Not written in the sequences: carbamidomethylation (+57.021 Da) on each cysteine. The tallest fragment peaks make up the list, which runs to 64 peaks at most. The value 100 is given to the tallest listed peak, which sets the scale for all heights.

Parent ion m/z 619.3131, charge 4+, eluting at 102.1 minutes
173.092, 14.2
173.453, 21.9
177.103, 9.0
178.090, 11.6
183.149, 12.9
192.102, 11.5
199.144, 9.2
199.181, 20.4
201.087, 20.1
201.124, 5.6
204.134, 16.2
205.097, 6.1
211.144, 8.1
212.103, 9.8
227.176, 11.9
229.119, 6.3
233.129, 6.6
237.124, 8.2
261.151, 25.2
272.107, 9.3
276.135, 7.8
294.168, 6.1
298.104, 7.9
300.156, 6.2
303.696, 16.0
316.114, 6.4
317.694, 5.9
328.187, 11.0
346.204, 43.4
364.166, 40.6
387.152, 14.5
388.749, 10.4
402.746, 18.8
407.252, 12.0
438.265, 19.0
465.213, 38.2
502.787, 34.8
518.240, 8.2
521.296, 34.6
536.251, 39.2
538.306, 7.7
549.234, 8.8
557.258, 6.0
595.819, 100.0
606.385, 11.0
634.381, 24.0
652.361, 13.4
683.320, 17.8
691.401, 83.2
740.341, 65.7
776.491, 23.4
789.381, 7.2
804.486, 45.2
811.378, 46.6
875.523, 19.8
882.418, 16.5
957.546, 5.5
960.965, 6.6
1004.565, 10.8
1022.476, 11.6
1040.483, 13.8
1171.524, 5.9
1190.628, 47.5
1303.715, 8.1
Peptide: RHLNIGIAEADLMGTAAGFATCGK [high]
Modifications: only the fixed ones | Chemical formula: C105H172N32O33S2 | Bonds covered: 20 of 23 | Precursor neutral mass: 2473.223 Da | Order not shown by the fragments: R1-H2, G14-T15, G23-K24
Peak labels: {"TA internal": 173.09, "GF-CO internal": 177.10, "AE internal": 201.09, "DL-CO internal": 201.12, "y2": 204.13, "GF internal": 205.10, "DL internal": 229.12, "b4²⁺": 261.15, "AGF internal": 276.14, "b2": 294.17, "EAD-H2O internal": 298.10, "ADL internal": 300.16, "EAD internal": 316.11, "b5²⁺": 317.69, "b6²⁺": 346.20, "y3": 364.17, "AEAD internal": 387.15, "b7²⁺": 402.75, "b3": 407.25, "b8²⁺": 438.27, "y4": 465.21, "b9²⁺": 502.79, "y5-H2O": 518.24, "b4": 521.30, "y5": 536.25, "b10²⁺": 538.31, "b11²⁺": 595.82, "a5": 606.39, "b5": 634.38, "b12²⁺": 652.36, "y6": 683.32, "b6": 691.40, "y7": 740.34, "a7": 776.49, "b7": 804.49, "y8": 811.38, "b8": 875.52, "y9": 882.42, "b9": 1004.57, "y11-H2O": 1022.48, "y11": 1040.48, "y12": 1171.52, "b11": 1190.63, "b12": 1303.72}

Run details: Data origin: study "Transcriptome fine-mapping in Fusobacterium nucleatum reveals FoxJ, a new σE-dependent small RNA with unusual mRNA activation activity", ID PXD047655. Organism: Fusobacterium nucleatum subsp. nucleatum ATCC 23726. Recorded for this sample: strain: ATCC 23726; material: cells; genome: NZ_CP028109.1. Protease used: trypsin. Tandem mass spectra were obtained on Orbitrap Fusion by means of HCD fragmentation.